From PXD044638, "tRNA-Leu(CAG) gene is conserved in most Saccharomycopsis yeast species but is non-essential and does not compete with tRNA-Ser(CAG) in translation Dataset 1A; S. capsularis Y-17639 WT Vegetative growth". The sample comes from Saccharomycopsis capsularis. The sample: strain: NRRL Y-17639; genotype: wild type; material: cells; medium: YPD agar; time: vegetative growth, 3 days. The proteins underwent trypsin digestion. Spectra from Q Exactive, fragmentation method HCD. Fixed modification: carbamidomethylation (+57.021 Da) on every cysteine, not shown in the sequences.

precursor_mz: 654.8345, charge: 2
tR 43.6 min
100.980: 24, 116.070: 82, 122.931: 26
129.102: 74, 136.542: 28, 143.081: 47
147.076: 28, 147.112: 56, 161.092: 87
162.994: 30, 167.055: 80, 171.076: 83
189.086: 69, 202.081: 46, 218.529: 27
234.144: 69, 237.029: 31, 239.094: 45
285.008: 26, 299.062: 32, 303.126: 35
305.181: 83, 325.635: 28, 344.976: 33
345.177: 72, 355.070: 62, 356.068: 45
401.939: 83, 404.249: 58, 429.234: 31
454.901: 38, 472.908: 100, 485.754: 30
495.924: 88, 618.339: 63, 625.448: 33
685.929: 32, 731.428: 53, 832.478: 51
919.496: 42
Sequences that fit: {"STNSSTLDVVASK": "firm, 99%"}
Molecular formula: C53H93N15O23
Explained intensity: 42%
Backbone bonds with an ion: 10 of 12
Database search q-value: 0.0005
Observed mass: 1307.654 Da
Peaks accounted for:
100.980: 24 ?, 116.070: 82 ?, 122.931: 26 ?
129.102: 74 y1-H2O, 136.542: 28 ?, 143.081: 47 ?
147.076: 28 ?, 147.112: 56 y1, 161.092: 87 a2
162.994: 30 ?, 167.055: 80 ?, 171.076: 83 b2-H2O
189.086: 69 b2, 202.081: 46 ?, 218.529: 27 ?
234.144: 69 y2, 237.029: 31 ?, 239.094: 45 ?
285.008: 26 ?, 299.062: 32 ?, 303.126: 35 b3
305.181: 83 y3, 325.635: 28 ?, 344.976: 33 ?
345.177: 72 ?, 355.070: 62 ?, 356.068: 45 ?
401.939: 83 ?, 404.249: 58 y4, 429.234: 31 TLDV internal
454.901: 38 ?, 472.908: 100 ?, 485.754: 30 ?
495.924: 88 ?, 618.339: 63 y6, 625.448: 33 ?
685.929: 32 ?, 731.428: 53 y7, 832.478: 51 y8
919.496: 42 y9